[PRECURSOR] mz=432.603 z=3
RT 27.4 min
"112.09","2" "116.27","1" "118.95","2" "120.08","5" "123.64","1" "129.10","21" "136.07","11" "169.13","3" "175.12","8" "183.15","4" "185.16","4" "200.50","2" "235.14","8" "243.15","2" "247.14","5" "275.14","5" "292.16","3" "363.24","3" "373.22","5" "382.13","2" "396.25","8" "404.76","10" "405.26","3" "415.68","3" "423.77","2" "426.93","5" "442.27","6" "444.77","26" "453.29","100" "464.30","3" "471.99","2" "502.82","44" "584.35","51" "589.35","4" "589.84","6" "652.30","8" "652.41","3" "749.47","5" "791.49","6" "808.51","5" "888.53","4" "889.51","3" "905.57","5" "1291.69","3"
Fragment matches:
y1 +R: 175.12
y4 +PIG: 442.27
y7 +PLR: 808.51
y7^2: 404.76
y8 +P: 905.57
y8^2: 453.29
y9^2 +V: 502.82
y10^2 +Y: 584.35
b2 +KY: 292.16
y7-17: 791.49
y7-17^2: 396.25
y8-17: 888.53
y8-17^2: 444.77
b2-17: 275.14
b3-18: 373.22
a3: 363.24
prec-17^3: 426.93
int. PPLR: 464.30
imm R-17: 112.09
imm Y: 136.07
What it could be:
1. KYVPPLRPIGR, moderate
2. KYVPPIRPIGR, very low
Leucine and isoleucine cannot be told apart here.

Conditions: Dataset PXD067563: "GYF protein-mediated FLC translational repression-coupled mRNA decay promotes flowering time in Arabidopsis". Origin (species): Arabidopsis thaliana. Sample details: material: seedlings; time: 1 week old; genotype: wild type; treatment: GFP-Trap pull-down; extract: GFP-Trap immunoprecipitate, on-bead digest. Proteins were subjected to digestion with trypsin. Instrument = Orbitrap Eclipse; fragmentation = HCD.